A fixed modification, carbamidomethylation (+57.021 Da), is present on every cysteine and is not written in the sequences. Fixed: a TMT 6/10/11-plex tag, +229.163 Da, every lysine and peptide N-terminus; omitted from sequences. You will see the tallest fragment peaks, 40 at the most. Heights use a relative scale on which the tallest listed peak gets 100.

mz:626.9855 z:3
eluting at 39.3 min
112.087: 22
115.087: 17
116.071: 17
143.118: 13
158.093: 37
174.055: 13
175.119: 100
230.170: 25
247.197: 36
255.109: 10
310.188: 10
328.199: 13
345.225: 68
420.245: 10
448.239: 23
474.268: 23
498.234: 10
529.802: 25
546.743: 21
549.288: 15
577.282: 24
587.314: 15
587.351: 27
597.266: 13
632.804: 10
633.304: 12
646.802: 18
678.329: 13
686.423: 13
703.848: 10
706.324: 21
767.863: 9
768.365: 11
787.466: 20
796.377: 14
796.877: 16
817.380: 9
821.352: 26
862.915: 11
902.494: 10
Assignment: W(diox)EEDRDTVIEGLR, probability 90%
Explained intensity: 78% | Bonds covered: 12 of 12 | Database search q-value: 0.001 | Neutral mass: 1877.935 Da | Order taken from the database: none
Annotation:
| m/z | ion |
|---|---|
| 175.119 | y1 |
| 345.225 | y3 |
| 474.268 | y4 |
| 587.351 | y5 |
| 686.423 | y6 |
| 787.466 | y7 |
| 902.494 | y8 |
| 529.802 | y9^2+ |
| 587.314 | y10^2+ |
| 448.239 | b1 |
| 577.282 | b2 |
| 706.324 | b3 |
| 821.352 | b4 |
| 546.743 | b6^2+ |
| 597.266 | b7^2+ |
| 646.802 | b8^2+ |
| 767.863 | b10^2+ |
| 796.377 | b11^2+ |
| 158.093 | y1-NH3 |
| 328.199 | y3-NH3 |
| 420.245 | a1 |
| 549.288 | a2 |
| 678.329 | a3 |
| 112.087 | R-NH3 immonium |
| 230.170 | cleaved tag |
| 768.365 | b10^2+ 13C |
| 796.877 | b11^2+ 13C |

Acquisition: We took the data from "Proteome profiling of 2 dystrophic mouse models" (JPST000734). Organism: Mus musculus. The sample: strain: C57BL/6 background; material: tibialis anterior muscle; health: mixed: healthy and Duchenne muscular dystrophy models; time: 80 weeks of age; multiplexed genotypes: wild type, mdx, mdx52 (3 mice each); fraction: IEF fraction 25. The digest was prepared with trypsin. For these measurements the instrument was Q Exactive and fragmentation was done by HCD.